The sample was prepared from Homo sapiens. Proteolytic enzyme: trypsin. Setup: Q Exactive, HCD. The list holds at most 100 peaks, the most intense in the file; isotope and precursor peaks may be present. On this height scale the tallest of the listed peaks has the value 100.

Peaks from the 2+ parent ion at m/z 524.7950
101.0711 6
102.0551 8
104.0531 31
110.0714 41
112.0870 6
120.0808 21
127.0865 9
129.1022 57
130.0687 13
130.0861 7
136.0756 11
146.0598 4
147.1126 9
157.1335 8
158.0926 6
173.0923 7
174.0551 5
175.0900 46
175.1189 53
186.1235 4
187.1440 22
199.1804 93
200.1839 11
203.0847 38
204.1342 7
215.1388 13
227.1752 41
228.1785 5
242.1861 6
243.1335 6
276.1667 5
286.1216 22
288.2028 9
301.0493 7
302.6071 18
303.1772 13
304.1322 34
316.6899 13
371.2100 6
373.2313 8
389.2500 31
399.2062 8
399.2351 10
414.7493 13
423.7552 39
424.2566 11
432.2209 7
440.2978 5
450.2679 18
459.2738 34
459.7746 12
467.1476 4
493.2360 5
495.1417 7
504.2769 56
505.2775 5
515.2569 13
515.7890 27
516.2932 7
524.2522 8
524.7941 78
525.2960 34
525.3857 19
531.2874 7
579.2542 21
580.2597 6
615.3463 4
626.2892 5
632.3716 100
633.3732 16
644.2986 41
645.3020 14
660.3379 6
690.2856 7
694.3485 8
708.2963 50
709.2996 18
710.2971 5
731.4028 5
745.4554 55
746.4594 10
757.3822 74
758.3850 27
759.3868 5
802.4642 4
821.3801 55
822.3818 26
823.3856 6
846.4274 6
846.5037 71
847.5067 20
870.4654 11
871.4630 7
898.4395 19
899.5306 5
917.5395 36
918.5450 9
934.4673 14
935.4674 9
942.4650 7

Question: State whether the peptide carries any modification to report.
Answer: No, nothing to report.

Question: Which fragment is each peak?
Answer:
m/z 175.1189: y1
m/z 276.1667: y2
m/z 389.2500: y3
m/z 504.2769: y4
m/z 632.3716: y5
m/z 316.6899: y5^2+
m/z 745.4554: y6
m/z 373.2313: y6^2+
m/z 846.5037: y7
m/z 423.7552: y7^2+
m/z 917.5395: y8
m/z 459.2738: y8^2+
m/z 203.0847: b2
m/z 304.1322: b3
m/z 660.3379: b6
m/z 158.0926: y1-NH3
m/z 615.3463: y5-NH3
m/z 414.7493: y7-H2O^2+
m/z 899.5306: y8-H2O
m/z 450.2679: y8-H2O^2+
m/z 286.1216: b3-H2O
m/z 399.2062: b4-H2O
m/z 175.0900: a2
m/z 515.7890: precursor-H2O^2+
m/z 524.7941: precursor^2+
m/z 173.0923: AT internal
m/z 187.1440: TL-CO internal
m/z 215.1388: TL internal
m/z 242.1861: LK internal
m/z 104.0531: Imm-M
m/z 112.0870: Imm-R-NH3
m/z 424.2566: y7^2+ isotope
m/z 459.7746: y8^2+ isotope
m/z 505.2775: y4 isotope
m/z 516.2932: precursor-H2O^2+ isotope
m/z 525.2960: precursor^2+ isotope
m/z 633.3732: y5 isotope
m/z 746.4594: y6 isotope
m/z 847.5067: y7 isotope
m/z 918.5450: y8 isotope

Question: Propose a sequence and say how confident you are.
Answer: MATLKDITR
P(correct): 99%

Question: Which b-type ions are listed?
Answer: b2, b3 and b6.

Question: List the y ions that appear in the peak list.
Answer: y1, y2, y3, y4, y5, y6, y7 and y8.

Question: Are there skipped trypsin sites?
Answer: The peptide has 1, after K5.

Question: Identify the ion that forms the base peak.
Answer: m/z 632.3716 is labelled y5, which refers to the last 5 residues (KDITR), charge 1+.